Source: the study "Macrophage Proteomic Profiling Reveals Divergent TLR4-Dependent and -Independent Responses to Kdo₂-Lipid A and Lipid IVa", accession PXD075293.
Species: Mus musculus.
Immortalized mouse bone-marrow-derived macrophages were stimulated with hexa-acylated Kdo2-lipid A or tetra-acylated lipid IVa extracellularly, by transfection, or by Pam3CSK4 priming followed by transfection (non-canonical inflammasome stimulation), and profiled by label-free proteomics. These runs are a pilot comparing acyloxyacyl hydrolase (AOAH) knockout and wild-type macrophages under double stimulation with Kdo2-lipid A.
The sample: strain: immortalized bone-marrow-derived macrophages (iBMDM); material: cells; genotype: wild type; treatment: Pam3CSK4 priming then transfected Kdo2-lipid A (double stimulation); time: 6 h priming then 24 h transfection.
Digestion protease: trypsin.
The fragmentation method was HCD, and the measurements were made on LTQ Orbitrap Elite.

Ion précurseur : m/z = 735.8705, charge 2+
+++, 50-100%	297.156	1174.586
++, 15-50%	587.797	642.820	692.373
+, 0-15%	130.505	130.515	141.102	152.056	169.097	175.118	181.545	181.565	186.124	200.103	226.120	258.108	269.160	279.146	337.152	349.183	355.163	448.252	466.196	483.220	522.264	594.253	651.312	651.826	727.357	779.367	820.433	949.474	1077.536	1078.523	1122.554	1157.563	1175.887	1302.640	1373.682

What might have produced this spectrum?
PAQPQEQPFVSSR (99%)

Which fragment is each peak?
175.12 = y1 | 349.18 = y3 | 448.25 = y4 | 692.37 = y6 | 820.43 = y7 | 949.47 = y8 | 1077.54 = y9 | 1174.59 = y10 | 587.80 = y10^2 | 1302.64 = y11 | 651.83 = y11^2 | 1373.68 = y12 | 169.10 = b2 | 297.16 = b3 | 522.26 = b5 | 651.31 = b6 | 779.37 = b7 | 1122.55 = b10 | 1157.56 = y10-NH3 | 642.82 = y11-H2O^2 | 279.15 = b3-H2O | 141.10 = a2 | 269.16 = a3 | 727.36 = parent-NH3^2 | 200.10 = AQ internal | 226.12 = QP internal | 258.11 = QE internal | 337.15 = PQE-H2O internal | 355.16 = PQE internal | 483.22 = QPQE internal

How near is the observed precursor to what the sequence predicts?
The theoretical m/z is 735.8704, which gives an error of +0.1 ppm.